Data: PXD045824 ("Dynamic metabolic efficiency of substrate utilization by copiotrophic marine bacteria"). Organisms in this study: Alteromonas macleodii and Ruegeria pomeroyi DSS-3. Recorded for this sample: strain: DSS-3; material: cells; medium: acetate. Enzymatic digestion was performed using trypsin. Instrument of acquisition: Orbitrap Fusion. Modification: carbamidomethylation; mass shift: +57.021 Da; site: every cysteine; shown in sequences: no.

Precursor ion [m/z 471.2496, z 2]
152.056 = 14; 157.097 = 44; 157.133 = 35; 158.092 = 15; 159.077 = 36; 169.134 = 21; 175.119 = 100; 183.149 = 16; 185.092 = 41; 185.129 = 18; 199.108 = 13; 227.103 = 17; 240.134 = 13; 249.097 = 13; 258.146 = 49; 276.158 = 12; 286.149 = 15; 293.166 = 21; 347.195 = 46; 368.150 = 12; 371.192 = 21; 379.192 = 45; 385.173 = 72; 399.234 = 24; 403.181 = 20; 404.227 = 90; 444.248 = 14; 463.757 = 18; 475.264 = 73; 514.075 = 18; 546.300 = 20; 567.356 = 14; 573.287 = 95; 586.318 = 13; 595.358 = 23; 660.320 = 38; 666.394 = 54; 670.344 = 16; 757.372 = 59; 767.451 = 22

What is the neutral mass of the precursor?
With 1.00728 as the proton mass, (m/z − 1.00728) × 2 = 940.485 Da.

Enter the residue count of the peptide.
It contains 9 residues.

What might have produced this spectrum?
LAPSPEAEK - 0.99

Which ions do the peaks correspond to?
y2 = 276.158, y3 = 347.195, y5 = 573.287, y6 = 660.320, y7 = 757.372, y7++ = 379.192, b2 = 185.129, y2-H2O = 258.146, a2 = 157.133, internal SPEA = 385.173

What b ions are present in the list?
b2.

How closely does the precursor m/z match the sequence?
The theoretical m/z is 471.2506, which gives an error of -2.0 ppm.

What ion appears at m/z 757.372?
For m/z 757.372, the assignment is y7: the last 7 residues (PSPEAEK), charge 1+.